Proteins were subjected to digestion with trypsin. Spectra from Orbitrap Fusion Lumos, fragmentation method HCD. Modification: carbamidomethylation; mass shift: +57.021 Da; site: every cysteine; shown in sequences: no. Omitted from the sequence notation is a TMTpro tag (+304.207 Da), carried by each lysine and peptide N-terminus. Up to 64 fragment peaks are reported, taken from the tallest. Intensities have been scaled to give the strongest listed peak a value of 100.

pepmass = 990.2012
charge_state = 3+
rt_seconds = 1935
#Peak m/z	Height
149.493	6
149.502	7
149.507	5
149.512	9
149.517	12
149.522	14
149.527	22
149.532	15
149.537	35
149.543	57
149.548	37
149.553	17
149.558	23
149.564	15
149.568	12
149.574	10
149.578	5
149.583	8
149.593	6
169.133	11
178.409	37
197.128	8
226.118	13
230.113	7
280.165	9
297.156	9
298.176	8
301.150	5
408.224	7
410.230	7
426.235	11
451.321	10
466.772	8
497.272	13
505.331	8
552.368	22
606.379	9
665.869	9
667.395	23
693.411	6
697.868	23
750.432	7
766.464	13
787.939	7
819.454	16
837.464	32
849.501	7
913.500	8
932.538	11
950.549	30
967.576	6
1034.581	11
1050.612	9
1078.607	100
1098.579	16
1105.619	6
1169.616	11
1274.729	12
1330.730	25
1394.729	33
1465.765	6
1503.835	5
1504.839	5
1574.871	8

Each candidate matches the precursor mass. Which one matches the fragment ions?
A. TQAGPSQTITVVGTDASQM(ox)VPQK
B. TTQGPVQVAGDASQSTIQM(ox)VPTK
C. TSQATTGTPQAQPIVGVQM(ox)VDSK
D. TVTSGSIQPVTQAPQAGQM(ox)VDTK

D: TVTSGSIQPVTQAPQAGQM(ox)VDTK. Matched b and y ions per candidate: 2 for A, 2 for B, 1 for C and 20 for D.

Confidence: almost certain
Peak labels: 169.133 (int. PV-CO) | 197.128 (int. PV) | 226.118 (int. QP) | 230.113 (int. TQ) | 280.165 (int. PVT-H2O) | 297.156 (int. QAP) | 298.176 (int. PVT) | 301.150 (int. TQA) | 426.235 (int. SIQP) | 451.321 (y1) | 497.272 (int. PVTQA) | 505.331 (b2) | 552.368 (y2) | 606.379 (b3) | 665.869 (y10-CH4SO^2) | 667.395 (y3) | 693.411 (b4) | 697.868 (y10^2) | 750.432 (b5) | 766.464 (y4) | 819.454 (b6-H2O) | 837.464 (b6) | 849.501 (y5-CH4SO) | 913.500 (y5) | 932.538 (b7-H2O) | 950.549 (b7) | 1034.581 (y7-CH4SO) | 1050.612 (a8) | 1078.607 (b8) | 1098.579 (y7) | 1105.619 (y8-CH4SO) | 1169.616 (y8) | 1274.729 (b10) | 1330.730 (y10-CH4SO) | 1394.729 (y10) | 1465.765 (y11) | 1503.835 (b12) | 1504.839 (b12 iso1) | 1574.871 (b13)